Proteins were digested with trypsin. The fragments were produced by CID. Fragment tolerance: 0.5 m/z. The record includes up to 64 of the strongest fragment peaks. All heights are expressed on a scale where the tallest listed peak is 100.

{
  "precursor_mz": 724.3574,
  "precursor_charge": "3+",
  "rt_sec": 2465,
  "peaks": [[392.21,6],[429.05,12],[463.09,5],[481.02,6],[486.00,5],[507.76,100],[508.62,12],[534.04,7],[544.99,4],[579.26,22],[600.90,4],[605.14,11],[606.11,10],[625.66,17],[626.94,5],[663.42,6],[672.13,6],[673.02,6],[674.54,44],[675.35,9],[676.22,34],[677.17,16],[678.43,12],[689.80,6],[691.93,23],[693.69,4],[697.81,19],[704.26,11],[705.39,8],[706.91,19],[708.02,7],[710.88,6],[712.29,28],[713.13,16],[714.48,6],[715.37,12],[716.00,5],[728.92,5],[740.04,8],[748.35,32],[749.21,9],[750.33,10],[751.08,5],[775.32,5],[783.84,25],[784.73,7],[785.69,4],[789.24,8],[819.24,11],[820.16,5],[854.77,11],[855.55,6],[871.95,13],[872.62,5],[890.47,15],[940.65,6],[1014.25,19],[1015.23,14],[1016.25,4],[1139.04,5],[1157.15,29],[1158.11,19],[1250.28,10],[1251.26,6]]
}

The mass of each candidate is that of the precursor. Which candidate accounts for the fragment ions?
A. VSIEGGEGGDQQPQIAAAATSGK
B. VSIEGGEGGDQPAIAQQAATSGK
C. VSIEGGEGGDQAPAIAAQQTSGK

The answer is A. b and y ion matches: 16 for A, 10 for B and 8 for C.

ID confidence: almost certain
Ions assigned: 429.05 b4 | 463.09 y5 | 486.00 b5 | 507.76 y11^2+ | 534.04 y6 | 579.26 b12^2+ | 605.14 y7 | 672.13 b7 | 676.22 y8 | 677.17 y8 M+1 | 691.93 b14^2+ | 748.35 b15^2+ | 750.33 y16^2+ | 783.84 b16^2+ | 789.24 y9 | 819.24 b17^2+ | 854.77 b18^2+ | 871.95 y19^2+ | 890.47 b19^2+ | 1014.25 y11 | 1015.23 y11 M+1